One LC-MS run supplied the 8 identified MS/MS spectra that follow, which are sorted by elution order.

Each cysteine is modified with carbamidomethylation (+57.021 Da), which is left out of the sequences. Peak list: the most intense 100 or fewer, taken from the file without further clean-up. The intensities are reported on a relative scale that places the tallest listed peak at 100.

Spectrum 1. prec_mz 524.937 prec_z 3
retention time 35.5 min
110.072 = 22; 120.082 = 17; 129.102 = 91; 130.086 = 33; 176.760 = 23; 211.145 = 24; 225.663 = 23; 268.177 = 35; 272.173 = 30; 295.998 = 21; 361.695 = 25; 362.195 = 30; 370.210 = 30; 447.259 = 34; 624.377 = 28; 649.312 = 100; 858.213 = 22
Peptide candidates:
1) KRPLEDGQSDTQAK	fairly confident, 90%
Mods: none
Residues the ladder does not order: K1-E5, G7-Q8, S9-D10, T11-K14
Fragment ions: 129.102 -> y1-H2O, 130.086 -> y1-NH3, 211.145 -> PL internal, 268.177 -> b2-NH3, 361.695 -> b6-NH3^2, 370.210 -> b6^2, 447.259 -> y4, 624.377 -> b5, 649.312 -> y6

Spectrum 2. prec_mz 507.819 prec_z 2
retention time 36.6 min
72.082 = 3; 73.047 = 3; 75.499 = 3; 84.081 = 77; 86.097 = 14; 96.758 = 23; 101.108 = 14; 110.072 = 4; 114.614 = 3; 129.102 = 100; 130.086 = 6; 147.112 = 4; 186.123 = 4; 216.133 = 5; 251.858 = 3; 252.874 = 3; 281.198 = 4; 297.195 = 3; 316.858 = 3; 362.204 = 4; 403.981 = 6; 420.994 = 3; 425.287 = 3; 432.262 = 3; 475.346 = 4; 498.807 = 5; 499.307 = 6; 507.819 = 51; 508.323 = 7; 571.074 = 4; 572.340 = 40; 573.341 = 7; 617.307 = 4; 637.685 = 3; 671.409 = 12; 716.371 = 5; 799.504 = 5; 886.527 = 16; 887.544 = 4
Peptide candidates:
1) KSKVPIAGSK	confident, 99%
Mods: none
Residues the ladder does not order: K1-S2, P5-I6, A7-S9
Fragment ions: 72.082 -> imm. V, 84.081 -> imm. K-NH3, 86.097 -> imm. L/I, 101.108 -> a1, 129.102 -> y1-H2O, 130.086 -> y1-NH3, 147.112 -> y1, 216.133 -> b2, 362.204 -> y4, 425.287 -> b4-H2O, 499.307 -> precursor-NH3^2, 507.819 -> precursor^2, 508.323 -> precursor^2 13C, 572.340 -> y6, 573.341 -> y6 13C, 671.409 -> y7, 799.504 -> y8

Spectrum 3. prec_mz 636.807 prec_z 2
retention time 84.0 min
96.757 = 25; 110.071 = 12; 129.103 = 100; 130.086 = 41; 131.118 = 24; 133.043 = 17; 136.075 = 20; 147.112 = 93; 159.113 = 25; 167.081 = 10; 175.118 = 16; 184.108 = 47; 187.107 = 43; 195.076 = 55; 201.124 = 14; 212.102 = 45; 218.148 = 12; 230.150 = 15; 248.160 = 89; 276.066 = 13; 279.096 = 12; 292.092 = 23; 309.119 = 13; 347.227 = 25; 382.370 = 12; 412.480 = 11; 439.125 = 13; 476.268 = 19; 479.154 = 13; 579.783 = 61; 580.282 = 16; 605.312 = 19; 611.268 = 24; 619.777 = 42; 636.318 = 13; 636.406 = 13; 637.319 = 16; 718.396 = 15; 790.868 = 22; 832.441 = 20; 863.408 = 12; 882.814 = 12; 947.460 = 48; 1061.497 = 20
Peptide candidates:
1) NPNDNLEEVTK	confident, 99%
Mods: none
Residues the ladder does not order: none
Fragment ions: 129.103 -> y1-H2O, 130.086 -> y1-NH3, 147.112 -> y1, 184.108 -> a2, 195.076 -> b2-NH3, 201.124 -> VT internal, 212.102 -> b2, 230.150 -> y2-H2O, 248.160 -> y2, 309.119 -> b3-NH3, 347.227 -> y3, 476.268 -> y4, 579.783 -> y10^2, 580.282 -> y10^2 13C, 605.312 -> y5, 718.396 -> y6, 832.441 -> y7, 947.460 -> y8, 1061.497 -> y9

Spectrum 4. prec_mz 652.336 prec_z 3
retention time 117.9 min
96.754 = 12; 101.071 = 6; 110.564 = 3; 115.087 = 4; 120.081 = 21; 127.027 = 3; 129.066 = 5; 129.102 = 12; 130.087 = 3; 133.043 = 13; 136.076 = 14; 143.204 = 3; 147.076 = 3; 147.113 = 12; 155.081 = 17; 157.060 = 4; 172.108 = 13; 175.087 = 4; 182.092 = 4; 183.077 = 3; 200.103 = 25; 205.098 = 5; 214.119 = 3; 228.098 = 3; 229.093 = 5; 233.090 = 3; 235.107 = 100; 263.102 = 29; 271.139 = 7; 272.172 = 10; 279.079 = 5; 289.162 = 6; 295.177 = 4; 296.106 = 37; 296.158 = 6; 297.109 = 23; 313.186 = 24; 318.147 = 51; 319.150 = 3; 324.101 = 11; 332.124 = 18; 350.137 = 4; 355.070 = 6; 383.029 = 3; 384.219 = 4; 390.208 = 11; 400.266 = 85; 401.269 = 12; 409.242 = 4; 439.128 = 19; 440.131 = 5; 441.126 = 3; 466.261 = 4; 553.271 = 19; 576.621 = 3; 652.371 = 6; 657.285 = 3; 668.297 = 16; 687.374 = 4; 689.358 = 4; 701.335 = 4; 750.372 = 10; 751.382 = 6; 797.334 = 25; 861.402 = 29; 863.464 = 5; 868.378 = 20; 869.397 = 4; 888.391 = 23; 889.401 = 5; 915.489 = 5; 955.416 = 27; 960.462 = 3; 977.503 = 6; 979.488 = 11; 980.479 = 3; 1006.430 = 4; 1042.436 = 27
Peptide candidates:
1) QALLGAAAAGGNVGDSSDPRK	fairly confident, 90%
Mods: none
Residues the ladder does not order: Q1-A2, L4-A6, A7-V13, G14-D15, S16-D18, P19-R20
Fragment ions: 101.071 -> a1, 129.102 -> y1-H2O, 130.087 -> y1-NH3, 147.113 -> y1, 172.108 -> a2, 182.092 -> b2-H2O, 183.077 -> b2-NH3, 200.103 -> b2, 214.119 -> AAA internal, 229.093 -> GGN internal, 271.139 -> GNV internal, 295.177 -> b3-H2O, 296.158 -> b3-NH3, 313.186 -> b3, 400.266 -> y3, 401.269 -> y3 13C, 409.242 -> b4-NH3, 466.261 -> b5-NH3, 689.358 -> y6, 701.335 -> y15^2, 861.402 -> y8, 863.464 -> b11-H2O
Likely co-fragmented peptide: DFSSAEDYTGGR, 2+, precursor 652.77. Ions: 263.102 -> b2, 289.162 -> y3, 350.137 -> b3, 390.208 -> y4, 553.271 -> y5, 668.297 -> y6, 868.378 -> y8, 955.416 -> y9, 1042.436 -> y10

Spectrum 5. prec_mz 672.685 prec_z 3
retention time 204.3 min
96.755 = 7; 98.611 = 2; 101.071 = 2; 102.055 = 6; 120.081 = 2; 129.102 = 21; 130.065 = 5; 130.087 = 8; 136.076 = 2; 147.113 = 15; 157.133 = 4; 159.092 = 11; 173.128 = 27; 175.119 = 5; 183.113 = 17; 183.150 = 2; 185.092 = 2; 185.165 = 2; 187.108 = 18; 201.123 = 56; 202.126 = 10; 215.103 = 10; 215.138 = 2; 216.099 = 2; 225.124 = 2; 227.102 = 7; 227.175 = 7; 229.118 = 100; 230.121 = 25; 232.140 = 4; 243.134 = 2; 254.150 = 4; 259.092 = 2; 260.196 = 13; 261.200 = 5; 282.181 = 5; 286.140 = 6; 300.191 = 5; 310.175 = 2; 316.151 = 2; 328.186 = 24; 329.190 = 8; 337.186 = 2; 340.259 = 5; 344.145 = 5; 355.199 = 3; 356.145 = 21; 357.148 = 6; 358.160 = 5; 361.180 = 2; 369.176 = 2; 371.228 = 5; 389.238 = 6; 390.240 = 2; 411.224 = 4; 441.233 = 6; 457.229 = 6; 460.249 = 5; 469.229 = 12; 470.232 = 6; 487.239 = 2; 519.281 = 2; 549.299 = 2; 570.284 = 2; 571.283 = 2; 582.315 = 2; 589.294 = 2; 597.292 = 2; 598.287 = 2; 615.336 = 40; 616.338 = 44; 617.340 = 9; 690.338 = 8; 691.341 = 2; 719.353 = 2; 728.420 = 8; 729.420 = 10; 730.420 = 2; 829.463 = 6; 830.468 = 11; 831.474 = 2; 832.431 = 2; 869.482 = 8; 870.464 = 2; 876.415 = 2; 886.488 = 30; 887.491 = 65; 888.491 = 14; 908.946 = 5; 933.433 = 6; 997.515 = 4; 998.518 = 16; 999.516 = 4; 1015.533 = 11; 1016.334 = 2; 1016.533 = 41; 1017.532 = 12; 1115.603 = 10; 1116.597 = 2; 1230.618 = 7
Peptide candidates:
1) IDSLKPLQSTGWTEVEGR	confident, 99%
Mods: none
Residues the ladder does not order: I1-D2, L4-T10
Fragment ions: 101.071 -> imm. Q, 102.055 -> imm. E, 159.092 -> imm. W, 175.119 -> y1, 201.123 -> a2, 202.126 -> a2 13C, 229.118 -> b2, 230.121 -> b2 13C, 232.140 -> y2, 286.140 -> y5-H2O^2, 316.151 -> b3, 358.160 -> EVE internal, 361.180 -> y3, 411.224 -> b4-H2O, 460.249 -> y4, 589.294 -> y5, 690.338 -> y6, 691.341 -> y6 13C, 876.415 -> y7, 933.433 -> y8

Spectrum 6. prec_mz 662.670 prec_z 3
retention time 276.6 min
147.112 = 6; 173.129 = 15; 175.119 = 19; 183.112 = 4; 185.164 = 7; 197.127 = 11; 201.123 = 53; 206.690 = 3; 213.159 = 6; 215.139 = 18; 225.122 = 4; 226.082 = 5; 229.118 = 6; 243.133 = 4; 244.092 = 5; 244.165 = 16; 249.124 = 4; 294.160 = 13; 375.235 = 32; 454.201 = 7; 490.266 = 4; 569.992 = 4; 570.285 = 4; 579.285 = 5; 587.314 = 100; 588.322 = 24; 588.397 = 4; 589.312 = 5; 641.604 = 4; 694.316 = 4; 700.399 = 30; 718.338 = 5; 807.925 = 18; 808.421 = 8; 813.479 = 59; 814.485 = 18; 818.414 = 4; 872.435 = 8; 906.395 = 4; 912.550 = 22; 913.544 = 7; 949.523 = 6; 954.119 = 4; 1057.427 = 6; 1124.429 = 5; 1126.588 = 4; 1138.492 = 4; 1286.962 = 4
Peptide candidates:
1) DLNENQTCVVILPDSIR	confident, 99%
Mods: only the fixed ones
Residues the ladder does not order: D1-L2, N3-V9, S15-I16
Fragment ions: 175.119 -> y1, 185.164 -> VI-CO internal, 201.123 -> a2, 213.159 -> VI internal, 226.082 -> NE-H2O internal, 229.118 -> b2, 244.092 -> NE internal, 294.160 -> y5^2, 375.235 -> y3, 490.266 -> y4, 570.285 -> y5-NH3, 587.314 -> y5, 588.322 -> y5 13C, 700.399 -> y6, 813.479 -> y7, 814.485 -> y7 13C, 912.550 -> y8, 1057.427 -> b9-NH3

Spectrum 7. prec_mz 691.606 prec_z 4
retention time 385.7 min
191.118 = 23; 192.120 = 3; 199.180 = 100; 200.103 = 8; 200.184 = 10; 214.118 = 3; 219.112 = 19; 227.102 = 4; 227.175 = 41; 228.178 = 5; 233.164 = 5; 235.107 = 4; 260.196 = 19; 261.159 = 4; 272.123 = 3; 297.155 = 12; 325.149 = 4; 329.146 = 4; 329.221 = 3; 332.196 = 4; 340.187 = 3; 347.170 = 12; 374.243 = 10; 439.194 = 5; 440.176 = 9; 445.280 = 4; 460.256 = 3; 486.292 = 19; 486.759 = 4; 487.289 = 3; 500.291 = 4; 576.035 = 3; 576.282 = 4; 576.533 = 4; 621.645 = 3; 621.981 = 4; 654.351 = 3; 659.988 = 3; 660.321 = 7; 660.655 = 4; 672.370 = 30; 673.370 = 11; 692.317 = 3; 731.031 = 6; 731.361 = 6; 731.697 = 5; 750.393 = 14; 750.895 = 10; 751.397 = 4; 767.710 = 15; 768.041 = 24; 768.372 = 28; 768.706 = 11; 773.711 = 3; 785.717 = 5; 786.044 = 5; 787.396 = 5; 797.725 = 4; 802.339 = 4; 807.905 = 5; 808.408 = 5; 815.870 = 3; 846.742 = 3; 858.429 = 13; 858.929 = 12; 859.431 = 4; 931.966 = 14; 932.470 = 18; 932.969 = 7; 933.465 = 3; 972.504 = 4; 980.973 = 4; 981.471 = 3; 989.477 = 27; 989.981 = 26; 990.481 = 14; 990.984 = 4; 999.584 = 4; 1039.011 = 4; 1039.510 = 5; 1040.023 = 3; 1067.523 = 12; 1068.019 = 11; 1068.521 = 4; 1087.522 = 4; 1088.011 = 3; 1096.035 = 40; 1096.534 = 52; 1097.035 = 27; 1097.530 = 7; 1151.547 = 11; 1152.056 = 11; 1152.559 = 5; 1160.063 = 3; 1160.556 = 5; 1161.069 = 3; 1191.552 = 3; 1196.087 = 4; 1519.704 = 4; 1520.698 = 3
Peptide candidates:
1) LIFAQGGVDFTDERIEGKDWPELK	confident, 99%
Mods: none
Residues the ladder does not order: E13-E16, G17-K18, P21-E22, L23-K24
Fragment ions: 191.118 -> FA-CO internal, 192.120 -> FA-CO internal 13C, 199.180 -> a2, 200.103 -> AQ internal, 200.184 -> a2 13C, 214.118 -> GGV internal, 219.112 -> FA internal, 227.102 -> PE internal, 227.175 -> b2, 228.178 -> b2 13C, 233.164 -> IF-CO internal, 260.196 -> y2, 261.159 -> IF internal, 272.123 -> GVD internal, 329.146 -> GGVD internal, 332.196 -> IFA internal, 340.187 -> PEL internal, 347.170 -> FAQ internal, 374.243 -> b3, 445.280 -> b4, 460.256 -> IFAQ internal, 486.292 -> y4, 486.759 -> y8^2, 621.645 -> y15^3, 621.981 -> y15^3 13C, 659.988 -> y16^3, 660.321 -> y16^3 13C, 660.655 -> y16^3 13C2, 672.370 -> y5, 673.370 -> y5 13C, 731.031 -> y19^3, 731.361 -> y19^3 13C, 731.697 -> y19^3 13C2, 750.393 -> y12^2, 750.895 -> y12^2 13C, 751.397 -> y12^2 13C2, 773.711 -> y20^3, 787.396 -> y6, 807.905 -> y13^2, 808.408 -> y13^2 13C, 858.429 -> y14^2, 858.929 -> y14^2 13C, 859.431 -> y14^2 13C2, 931.966 -> y15^2, 932.470 -> y15^2 13C, 932.969 -> y15^2 13C2, 933.465 -> y15^2 13C3, 972.504 -> y8, 980.973 -> y16-NH3^2, 981.471 -> y16-NH3^2 13C, 989.477 -> y16^2, 989.981 -> y16^2 13C, 990.481 -> y16^2 13C2, 990.984 -> y16^2 13C3, 1039.011 -> y17^2, 1039.510 -> y17^2 13C, 1067.523 -> y18^2, 1068.019 -> y18^2 13C, 1068.521 -> y18^2 13C2, 1087.522 -> y19-NH3^2, 1096.035 -> y19^2, 1096.534 -> y19^2 13C, 1097.035 -> y19^2 13C2, 1097.530 -> y19^2 13C3, 1151.547 -> y20-NH3^2, 1152.056 -> y20-NH3^2 13C, 1152.559 -> y20-NH3^2 13C2, 1160.063 -> y20^2, 1160.556 -> y20^2 13C

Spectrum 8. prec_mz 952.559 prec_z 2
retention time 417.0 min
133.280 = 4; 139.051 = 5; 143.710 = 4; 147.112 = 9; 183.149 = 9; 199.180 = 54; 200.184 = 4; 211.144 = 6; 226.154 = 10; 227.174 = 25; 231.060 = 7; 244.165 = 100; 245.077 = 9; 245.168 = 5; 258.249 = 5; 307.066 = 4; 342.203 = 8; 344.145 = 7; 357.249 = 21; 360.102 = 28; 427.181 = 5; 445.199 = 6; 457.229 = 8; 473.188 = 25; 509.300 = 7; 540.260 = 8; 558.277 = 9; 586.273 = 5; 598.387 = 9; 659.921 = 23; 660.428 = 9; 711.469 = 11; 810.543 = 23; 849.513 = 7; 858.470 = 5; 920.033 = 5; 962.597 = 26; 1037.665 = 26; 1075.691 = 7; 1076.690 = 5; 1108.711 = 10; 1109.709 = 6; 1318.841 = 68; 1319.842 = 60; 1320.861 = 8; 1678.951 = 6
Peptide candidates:
1) LLDDEPLANIVLQIIPK	confident, 99%
Mods: none
Residues the ladder does not order: P6-L7, N9-I10, Q13-I14
Fragment ions: 147.112 -> y1, 183.149 -> PL-CO internal, 199.180 -> a2, 200.184 -> a2 13C, 211.144 -> PL internal, 226.154 -> y2-H2O, 227.174 -> b2, 231.060 -> DD internal, 244.165 -> y2, 245.077 -> DE internal, 245.168 -> y2 13C, 342.203 -> b3, 344.145 -> LDD internal, 357.249 -> y3, 360.102 -> DDE internal, 457.229 -> b4, 473.188 -> LDDE internal, 558.277 -> a5, 586.273 -> b5, 598.387 -> y5, 659.921 -> y12^2, 660.428 -> y12^2 13C, 711.469 -> y6, 810.543 -> y7, 1037.665 -> y9, 1108.711 -> y10, 1109.709 -> y10 13C, 1318.841 -> y12, 1319.842 -> y12 13C

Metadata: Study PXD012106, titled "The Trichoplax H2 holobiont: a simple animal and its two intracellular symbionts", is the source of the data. Sample: Trichoplax sp. H2. Experimental condition: material: whole animals. Proteins were subjected to digestion with trypsin. Mass spectrometer Q Exactive, fragmentation HCD.